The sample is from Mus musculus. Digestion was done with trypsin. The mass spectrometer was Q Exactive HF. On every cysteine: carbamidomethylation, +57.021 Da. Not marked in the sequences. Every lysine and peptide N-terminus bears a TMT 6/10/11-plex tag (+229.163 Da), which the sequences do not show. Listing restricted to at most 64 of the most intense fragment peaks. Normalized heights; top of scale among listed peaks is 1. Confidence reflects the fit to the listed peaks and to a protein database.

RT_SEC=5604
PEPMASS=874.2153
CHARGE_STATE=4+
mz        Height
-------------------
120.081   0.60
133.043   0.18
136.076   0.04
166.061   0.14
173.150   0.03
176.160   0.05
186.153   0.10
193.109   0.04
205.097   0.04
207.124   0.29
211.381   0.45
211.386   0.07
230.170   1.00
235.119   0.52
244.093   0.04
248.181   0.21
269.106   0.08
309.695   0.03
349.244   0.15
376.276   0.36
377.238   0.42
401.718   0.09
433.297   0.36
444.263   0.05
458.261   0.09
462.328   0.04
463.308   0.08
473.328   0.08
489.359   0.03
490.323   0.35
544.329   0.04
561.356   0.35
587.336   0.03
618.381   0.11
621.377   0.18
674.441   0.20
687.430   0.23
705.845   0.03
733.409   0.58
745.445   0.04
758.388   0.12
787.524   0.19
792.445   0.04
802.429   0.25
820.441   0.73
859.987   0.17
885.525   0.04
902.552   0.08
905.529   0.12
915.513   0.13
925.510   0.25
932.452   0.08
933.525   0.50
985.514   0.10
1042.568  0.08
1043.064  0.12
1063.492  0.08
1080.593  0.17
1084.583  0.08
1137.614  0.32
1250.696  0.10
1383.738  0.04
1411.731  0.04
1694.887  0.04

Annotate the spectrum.
376.276 -> y1; 433.297 -> y2; 561.356 -> y3; 674.441 -> y4; 787.524 -> y5; 902.552 -> y6; 687.430 -> y8^2; 859.987 -> y11^2; 925.510 -> y12^2; 1042.568 -> y14^2; 377.238 -> b1; 490.323 -> b2; 618.381 -> b3; 733.409 -> b4; 820.441 -> b5; 933.525 -> b6; 1080.593 -> b7; 1137.614 -> b8; 1250.696 -> b9; 544.329 -> y3-NH3; 885.525 -> y6-NH3; 802.429 -> b5-H2O; 915.513 -> b6-H2O; 349.244 -> a1; 462.328 -> a2; 792.445 -> a5; 905.529 -> a6; 205.097 -> internal FG; 207.124 -> internal PH-CO; 235.119 -> internal PH; 244.093 -> internal QD; 269.106 -> internal HM; 587.336 -> internal DNK; 120.081 -> imm F; 133.043 -> imm C(cam); 230.170 -> cleaved tag; 1043.064 -> y14^2 M+1

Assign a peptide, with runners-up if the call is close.
FIQDSIFGLCPHMTEDNKDLIQGK
Conf.: high, 99%